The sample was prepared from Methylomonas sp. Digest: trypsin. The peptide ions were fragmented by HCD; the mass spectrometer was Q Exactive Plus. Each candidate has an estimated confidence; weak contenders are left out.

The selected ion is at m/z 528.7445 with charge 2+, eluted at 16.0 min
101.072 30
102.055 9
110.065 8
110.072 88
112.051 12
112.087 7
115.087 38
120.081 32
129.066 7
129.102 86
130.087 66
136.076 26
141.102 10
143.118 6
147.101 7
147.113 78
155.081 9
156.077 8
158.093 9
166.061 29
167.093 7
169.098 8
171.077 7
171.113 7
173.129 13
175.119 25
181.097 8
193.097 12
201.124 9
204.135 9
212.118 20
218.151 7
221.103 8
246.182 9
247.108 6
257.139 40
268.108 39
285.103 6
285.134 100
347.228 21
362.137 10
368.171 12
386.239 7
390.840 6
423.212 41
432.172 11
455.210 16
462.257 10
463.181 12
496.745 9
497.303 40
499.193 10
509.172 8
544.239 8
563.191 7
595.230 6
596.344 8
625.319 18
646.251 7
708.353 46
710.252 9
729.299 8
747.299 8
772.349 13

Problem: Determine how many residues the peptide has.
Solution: It has 8 residues.

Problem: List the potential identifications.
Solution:
1) FHM[+15.9949]YDTVK, secure

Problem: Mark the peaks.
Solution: y(1) +K at 147.11; y(2) +V at 246.18; y(3) +T at 347.23; y(4) +D at 462.26; y(5) +Y at 625.32; y(6) +M[+15.9949] at 772.35; y(7)²⁺ +H at 455.21; b(2) +FH at 285.13; b(3) +M[+15.9949] at 432.17; b(4) +Y at 595.23; b(5) +D at 710.25; y(1)-H2O at 129.10; y(1)-NH3 at 130.09; y(6)-CH4SO at 708.35; y(7)-CH4SO²⁺ at 423.21; b(3)-CH4SO at 368.17; a(2) at 257.14; p-CH4SO²⁺ at 496.75; TV-CO internal at 173.13; TV internal at 201.12; HM[+15.9949] internal at 285.10; HM[+15.9949]YD internal at 563.19; imm H at 110.07; imm F at 120.08; imm Y at 136.08